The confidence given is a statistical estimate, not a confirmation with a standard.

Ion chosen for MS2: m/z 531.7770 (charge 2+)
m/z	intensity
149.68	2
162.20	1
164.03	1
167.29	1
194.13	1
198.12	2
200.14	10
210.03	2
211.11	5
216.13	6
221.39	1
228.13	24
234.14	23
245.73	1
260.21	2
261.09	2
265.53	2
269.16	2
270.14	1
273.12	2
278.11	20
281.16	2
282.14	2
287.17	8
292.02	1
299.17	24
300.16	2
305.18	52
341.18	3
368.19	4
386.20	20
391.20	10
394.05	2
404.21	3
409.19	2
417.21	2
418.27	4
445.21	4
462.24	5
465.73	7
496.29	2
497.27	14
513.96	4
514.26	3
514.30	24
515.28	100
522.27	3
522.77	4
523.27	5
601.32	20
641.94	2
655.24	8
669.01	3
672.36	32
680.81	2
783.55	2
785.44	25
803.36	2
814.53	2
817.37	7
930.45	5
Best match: YNIAPDELK
Probability: 99%
Mods: none
Theoretical neutral mass: 1061.5393 Da
Precursor error: +0.1 ppm
Share of listed intensity explained: 29%
Cleavages seen: 4 of 8
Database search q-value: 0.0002
Observed mass: 1061.539 Da
Order not shown by the fragments: Y1-N2, P5-E7, L8-K9
Peaks accounted for: 601.32 is y5 | 672.36 is y6 +A | 785.44 is y7 +I | 278.11 is b2 +YN | 391.20 is b3 +I | 462.24 is b4 +A | 803.36 is b7 +PDE | 261.09 is b2-NH3 | 445.21 is b4-NH3 | 522.77 is p-H2O++ | 523.27 is p-NH3++ | 299.17 is internal NIA

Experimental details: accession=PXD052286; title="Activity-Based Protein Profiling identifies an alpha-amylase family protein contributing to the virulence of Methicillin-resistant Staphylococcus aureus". Sample organism: Staphylococcus aureus. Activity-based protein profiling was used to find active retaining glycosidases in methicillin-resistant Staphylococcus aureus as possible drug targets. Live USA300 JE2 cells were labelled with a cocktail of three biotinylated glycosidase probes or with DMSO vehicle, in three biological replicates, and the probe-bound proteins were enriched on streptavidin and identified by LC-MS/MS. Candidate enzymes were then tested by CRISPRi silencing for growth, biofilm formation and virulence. enzyme=trypsin. MS/MS on LTQ Orbitrap, fragmentation by CID.